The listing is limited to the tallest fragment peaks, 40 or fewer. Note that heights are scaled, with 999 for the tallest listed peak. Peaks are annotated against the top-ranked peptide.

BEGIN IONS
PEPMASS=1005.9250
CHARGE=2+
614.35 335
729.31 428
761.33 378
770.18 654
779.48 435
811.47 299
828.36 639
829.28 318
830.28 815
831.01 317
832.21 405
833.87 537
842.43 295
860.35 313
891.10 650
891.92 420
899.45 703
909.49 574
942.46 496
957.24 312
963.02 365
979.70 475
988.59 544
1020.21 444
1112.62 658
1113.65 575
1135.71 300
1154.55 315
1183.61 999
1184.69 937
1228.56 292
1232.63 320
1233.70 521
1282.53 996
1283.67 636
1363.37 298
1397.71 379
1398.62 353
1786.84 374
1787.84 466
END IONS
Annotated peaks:
mz,ion
779.48,y(6)
942.46,y(7) +Y
1112.62,y(9) +LG
1183.61,y(10) +A
1282.53,y(11) +V
1397.71,y(12) +D
1786.84,y(16)
614.35,b(6)
729.31,b(7) +D
828.36,b(8) +V
899.45,b(9) +A
1232.63,b(12) +LGY
811.47,b(8)-NH3
829.28,b(8) isotope
1113.65,y(9) isotope
1184.69,y(10) isotope
1283.67,y(11) isotope
1398.62,y(12) isotope
1787.84,y(16) isotope
Candidate sequences:
1. SHNSGMDVALGYNEEEMK [0.90]
Theoretical neutral mass: 2009.8459 Da
Precursor error: -5.2 ppm
Intensity explained: 53%
Backbone bonds with an ion: 7 of 17
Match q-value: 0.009
Species: Chlamydomonas reinhardtii
Order taken from the database: S1-H2, N3-M6, L10-G11, N13-K18

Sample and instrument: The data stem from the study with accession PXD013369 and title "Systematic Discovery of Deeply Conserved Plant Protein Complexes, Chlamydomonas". The sample under study is from Chlamydomonas reinhardtii. Sample details: run type: fraction series; strain: UTEX 2337 (cell wall-less); material: whole cells; extract: nuclear extract (CelLytic PN kit); method: size exclusion fractionation (BioSep-SEC-s4000), Orbitrap Fusion; fraction: 34. Digestion was done with trypsin. Expect fragment mass errors of up to 0.5 m/z.